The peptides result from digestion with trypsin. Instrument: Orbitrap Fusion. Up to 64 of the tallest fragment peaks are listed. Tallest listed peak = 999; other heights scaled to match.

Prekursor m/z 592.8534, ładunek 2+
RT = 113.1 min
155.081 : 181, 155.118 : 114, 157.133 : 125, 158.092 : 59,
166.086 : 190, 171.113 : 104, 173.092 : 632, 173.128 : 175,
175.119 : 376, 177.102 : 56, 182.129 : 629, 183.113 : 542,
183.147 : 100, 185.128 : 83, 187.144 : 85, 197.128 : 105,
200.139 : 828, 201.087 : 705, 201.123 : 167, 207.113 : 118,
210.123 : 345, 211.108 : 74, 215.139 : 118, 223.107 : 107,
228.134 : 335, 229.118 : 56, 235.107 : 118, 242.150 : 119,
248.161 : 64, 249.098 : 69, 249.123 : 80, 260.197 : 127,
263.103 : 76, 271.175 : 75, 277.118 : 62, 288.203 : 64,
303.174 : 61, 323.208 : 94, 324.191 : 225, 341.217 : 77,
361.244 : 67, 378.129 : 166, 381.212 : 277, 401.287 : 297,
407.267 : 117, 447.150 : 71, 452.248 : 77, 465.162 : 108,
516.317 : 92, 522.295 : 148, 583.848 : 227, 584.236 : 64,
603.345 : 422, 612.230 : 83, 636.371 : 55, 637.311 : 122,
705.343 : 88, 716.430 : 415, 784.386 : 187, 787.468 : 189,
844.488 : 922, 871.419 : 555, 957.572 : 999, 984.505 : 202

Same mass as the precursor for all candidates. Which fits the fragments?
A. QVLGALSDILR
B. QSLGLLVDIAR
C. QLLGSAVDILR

(A)
Matched b and y ions stand at 11 for A, 1 for B and 5 for C.

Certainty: 0.99
Ion assignments: 157.133: int AL-CO; 158.092: y1-NH3; 171.113: int LG; 173.128: int LS-CO; 175.119: y1; 183.113: int LS-H2O; 185.128: int AL; 200.139: a2; 201.123: int LS; 210.123: b2-H2O; 211.108: b2-NH3; 228.134: b2; 229.118: int DI; 242.150: int LGA; 271.175: y2-NH3; 288.203: y2; 323.208: b3-H2O; 324.191: b3-NH3; 341.217: b3; 381.212: b4-NH3; 401.287: y3; 452.248: b5-NH3; 516.317: y4; 583.848: p-H2O++; 603.345: y5; 716.430: y6; 787.468: y7; 844.488: y8; 957.572: y9